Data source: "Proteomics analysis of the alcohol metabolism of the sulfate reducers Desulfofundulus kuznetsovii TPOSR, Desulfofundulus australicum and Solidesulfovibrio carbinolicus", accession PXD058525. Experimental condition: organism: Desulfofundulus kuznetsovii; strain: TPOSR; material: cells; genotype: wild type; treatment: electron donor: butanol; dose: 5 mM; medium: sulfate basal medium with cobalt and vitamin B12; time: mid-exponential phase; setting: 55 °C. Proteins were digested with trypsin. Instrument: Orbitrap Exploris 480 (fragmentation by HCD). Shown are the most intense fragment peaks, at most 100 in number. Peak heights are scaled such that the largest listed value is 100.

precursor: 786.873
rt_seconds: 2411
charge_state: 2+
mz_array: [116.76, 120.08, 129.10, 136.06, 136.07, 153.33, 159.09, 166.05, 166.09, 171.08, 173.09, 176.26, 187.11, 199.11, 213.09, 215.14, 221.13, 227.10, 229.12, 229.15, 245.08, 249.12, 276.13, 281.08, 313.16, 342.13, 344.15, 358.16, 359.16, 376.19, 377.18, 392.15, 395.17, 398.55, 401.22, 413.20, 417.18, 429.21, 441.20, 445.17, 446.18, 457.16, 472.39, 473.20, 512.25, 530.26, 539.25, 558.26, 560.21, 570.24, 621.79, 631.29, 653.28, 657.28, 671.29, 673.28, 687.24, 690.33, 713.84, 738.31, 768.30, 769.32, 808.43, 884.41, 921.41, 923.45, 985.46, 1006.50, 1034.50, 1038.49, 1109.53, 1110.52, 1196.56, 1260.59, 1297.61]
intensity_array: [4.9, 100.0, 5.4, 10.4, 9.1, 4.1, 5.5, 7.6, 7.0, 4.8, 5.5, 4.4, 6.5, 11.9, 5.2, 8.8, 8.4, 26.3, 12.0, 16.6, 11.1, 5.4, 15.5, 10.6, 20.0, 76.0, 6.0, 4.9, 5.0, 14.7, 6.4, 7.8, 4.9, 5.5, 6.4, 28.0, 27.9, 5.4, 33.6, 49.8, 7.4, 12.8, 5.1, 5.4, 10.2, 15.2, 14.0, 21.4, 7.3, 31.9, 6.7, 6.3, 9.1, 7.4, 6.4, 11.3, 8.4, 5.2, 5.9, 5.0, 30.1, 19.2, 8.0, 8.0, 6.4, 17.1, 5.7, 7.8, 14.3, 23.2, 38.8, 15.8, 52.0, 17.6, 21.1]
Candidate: AGFTSADDRLPEFF
Chance of being right: 0.99
Bonds covered: 9 of 13
Cleavage: one end was not made by the enzyme
Peak assignments:
120.08 immonium F
1196.56 y10
1109.53 y9
1038.49 y8
1297.61 y11
313.16 y2
1260.59 b12
276.13 b3
1034.50 b10
539.25 y4
808.43 y6
1006.50 a10
166.09 y1
621.79 b12-H2O 2+
377.18 b4
921.41 b9
713.84 y12-H2O 2+